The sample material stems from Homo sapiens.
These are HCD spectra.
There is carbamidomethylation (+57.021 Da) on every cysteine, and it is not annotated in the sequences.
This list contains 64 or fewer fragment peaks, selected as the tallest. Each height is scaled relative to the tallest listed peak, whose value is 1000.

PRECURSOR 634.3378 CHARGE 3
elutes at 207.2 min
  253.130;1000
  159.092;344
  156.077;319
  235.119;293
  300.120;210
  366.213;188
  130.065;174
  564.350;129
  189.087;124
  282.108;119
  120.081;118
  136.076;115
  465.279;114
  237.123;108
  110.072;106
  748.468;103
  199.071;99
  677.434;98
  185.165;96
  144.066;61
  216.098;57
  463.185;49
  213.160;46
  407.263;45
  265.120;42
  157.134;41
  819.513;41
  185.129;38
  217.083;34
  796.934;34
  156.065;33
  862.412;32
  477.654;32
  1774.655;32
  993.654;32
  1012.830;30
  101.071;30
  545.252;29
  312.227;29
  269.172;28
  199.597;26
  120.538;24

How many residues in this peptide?
Peptide length = 17 residues.

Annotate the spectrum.
156.077 y1; 253.130 y2; 366.213 y3; 465.279 y4; 564.350 y5; 677.434 y6; 748.468 y7; 819.513 y8; 217.083 b2; 235.119 y2-H2O; 199.071 b2-H2O; 300.120 b3-H2O; 463.185 b4-H2O; 189.087 a2; 157.134 internal AL-CO; 185.129 internal AL; 185.165 internal LV-CO; 213.160 internal LV; 216.098 internal SQ; 237.123 internal TY-CO; 265.120 internal TY; 312.227 internal LVV; 101.071 imm. Q; 110.072 imm. H; 136.076 imm. Y; 159.092 imm. W

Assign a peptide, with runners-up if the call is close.
DTTYLSQSWAALVVLPH
Conf.: 0.99